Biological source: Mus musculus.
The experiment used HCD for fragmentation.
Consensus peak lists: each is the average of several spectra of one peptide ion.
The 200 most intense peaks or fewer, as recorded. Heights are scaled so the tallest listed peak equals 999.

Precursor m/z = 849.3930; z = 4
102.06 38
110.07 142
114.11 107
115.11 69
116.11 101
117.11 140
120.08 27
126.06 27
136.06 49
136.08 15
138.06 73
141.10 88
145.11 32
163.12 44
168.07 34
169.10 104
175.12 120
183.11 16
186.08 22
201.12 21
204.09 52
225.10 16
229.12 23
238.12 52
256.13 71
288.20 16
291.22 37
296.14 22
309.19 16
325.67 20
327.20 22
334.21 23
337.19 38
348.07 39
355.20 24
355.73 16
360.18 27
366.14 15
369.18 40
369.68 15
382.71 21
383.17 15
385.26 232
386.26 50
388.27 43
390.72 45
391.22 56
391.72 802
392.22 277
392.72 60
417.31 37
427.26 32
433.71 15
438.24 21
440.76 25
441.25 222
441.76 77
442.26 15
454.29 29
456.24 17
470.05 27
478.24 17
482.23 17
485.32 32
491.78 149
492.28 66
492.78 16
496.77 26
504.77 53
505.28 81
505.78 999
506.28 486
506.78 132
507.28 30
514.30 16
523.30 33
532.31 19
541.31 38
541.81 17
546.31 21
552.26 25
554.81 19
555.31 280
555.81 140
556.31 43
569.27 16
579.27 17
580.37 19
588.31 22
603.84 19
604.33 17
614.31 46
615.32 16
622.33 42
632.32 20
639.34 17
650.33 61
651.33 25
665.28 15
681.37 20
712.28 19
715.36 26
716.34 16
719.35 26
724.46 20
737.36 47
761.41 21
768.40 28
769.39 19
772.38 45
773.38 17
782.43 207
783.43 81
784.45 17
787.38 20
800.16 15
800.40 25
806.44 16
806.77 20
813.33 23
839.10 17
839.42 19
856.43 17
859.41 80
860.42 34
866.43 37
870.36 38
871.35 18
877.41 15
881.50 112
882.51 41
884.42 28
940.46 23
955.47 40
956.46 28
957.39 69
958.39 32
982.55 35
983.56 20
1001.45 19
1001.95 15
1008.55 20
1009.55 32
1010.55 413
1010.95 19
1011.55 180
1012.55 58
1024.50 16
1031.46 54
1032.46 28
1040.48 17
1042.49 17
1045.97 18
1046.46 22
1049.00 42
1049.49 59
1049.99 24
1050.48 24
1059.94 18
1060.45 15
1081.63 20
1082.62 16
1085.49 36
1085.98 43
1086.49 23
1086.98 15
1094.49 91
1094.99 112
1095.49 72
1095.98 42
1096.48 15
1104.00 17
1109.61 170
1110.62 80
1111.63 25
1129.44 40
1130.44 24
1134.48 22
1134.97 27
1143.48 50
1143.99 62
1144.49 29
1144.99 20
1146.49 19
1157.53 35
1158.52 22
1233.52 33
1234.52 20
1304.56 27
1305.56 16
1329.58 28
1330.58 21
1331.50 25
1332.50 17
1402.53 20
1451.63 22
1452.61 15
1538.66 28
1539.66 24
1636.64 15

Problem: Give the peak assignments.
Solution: 175.12: y1; 288.20: y2; 385.26: y3; 552.26: y4; 712.28: y5; 870.36: y7; 957.39: y8; 1129.44: y10; 1331.50: y12; 1402.53: y13; 1636.64: y15; 1143.48: y22++; 417.31: b1; 580.37: b2; 334.21: b3++; 782.43: b4; 391.72: b4++; 881.50: b5; 441.25: b5++; 1010.55: b6; 505.78: b6++; 1109.61: b7; 555.31: b7++; 603.84: b8++; 614.31: y5-H3PO4; 715.36: y6-H3PO4; 772.38: y7-H3PO4; 859.41: y8-H3PO4; 1031.46: y10-H3PO4; 1146.49: y11-H3PO4; 1233.52: y12-H3PO4; 1304.56: y13-H3PO4; 1451.63: y14-H3PO4; 1538.66: y15-H3PO4; 1045.97: y21-H3PO4++; 1094.49: y22-H3PO4++; 1134.48: y22-H2O++; 382.71: b4-H2O++; 496.77: b6-H2O++; 546.31: b7-H2O++; 982.55: a6; 1081.63: a7; 141.10: internal-PA-CO; 169.10: internal-PA; 183.11: internal-VT-H2O; 201.12: internal-VT; 225.10: internal-HS; 229.12: internal-VE; 238.12: internal-PAS-H2O; 256.13: internal-PAS; 296.14: internal-TGH; 355.20: internal-VPAS; 383.17: internal-TGHS; 456.24: internal-PASVT; 102.06: imm(E); 110.07: imm(H); 120.08: imm(F); 136.08: imm(Y); 145.11: intact tag; 114.11: reporter ion; 115.11: reporter ion; 116.11: reporter ion; 117.11: reporter ion; 386.26: y3 iso1; 392.22: b4++ iso1; 392.72: b4++ iso2; 441.76: b5++ iso1; 442.26: b5++ iso2; 506.28: b6++ iso1; 506.78: b6++ iso2; 507.28: b6++ iso3; 555.81: b7++ iso1; 556.31: b7++ iso2; 604.33: b8++ iso1; 615.32: y5-H3PO4 iso1; 773.38: y7-H3PO4 iso1; 783.43: b4 iso1; 784.45: b4 iso2; 860.42: y8-H3PO4 iso1; 871.35: y7 iso1; 882.51: b5 iso1; 958.39: y8 iso1; 983.56: a6 iso1; 1011.55: b6 iso1; 1012.55: b6 iso2; 1032.46: y10-H3PO4 iso1; 1046.46: y21-H3PO4++ iso1; 1082.62: a7 iso1; 1094.99: y22-H3PO4++ iso1; 1095.49: y22-H3PO4++ iso2; 1095.98: y22-H3PO4++ iso3; 1110.62: b7 iso1; 1111.63: b7 iso2; 1130.44: y10 iso1; 1134.97: y22-H2O++ iso1; 1143.99: y22++ iso1; 1144.49: y22++ iso2; 1144.99: y22++ iso3; 1234.52: y12-H3PO4 iso1; 1305.56: y13-H3PO4 iso1; 1332.50: y12 iso1; 1539.66: y15-H3PO4 iso1

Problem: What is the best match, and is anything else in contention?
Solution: (+144.10)-K(+144.10)YSDVEVPASVTGHSFASDGDSGTC(+57.02)S(+79.97)PLR [98%]

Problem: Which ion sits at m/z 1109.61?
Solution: You are looking at b7 at m/z 1109.61, which corresponds to the first 7 residues (KYSDVEV), charge 1+.

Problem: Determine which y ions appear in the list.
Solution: y1, y2, y3, y4, y5, y7, y8, y10, y12, y13, y15 and y22.

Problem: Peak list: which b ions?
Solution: b1, b2, b3, b4, b5, b6, b7 and b8.

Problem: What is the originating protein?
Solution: Alpha-adducin (Add1, Q9QYC0), residues 406 to 434.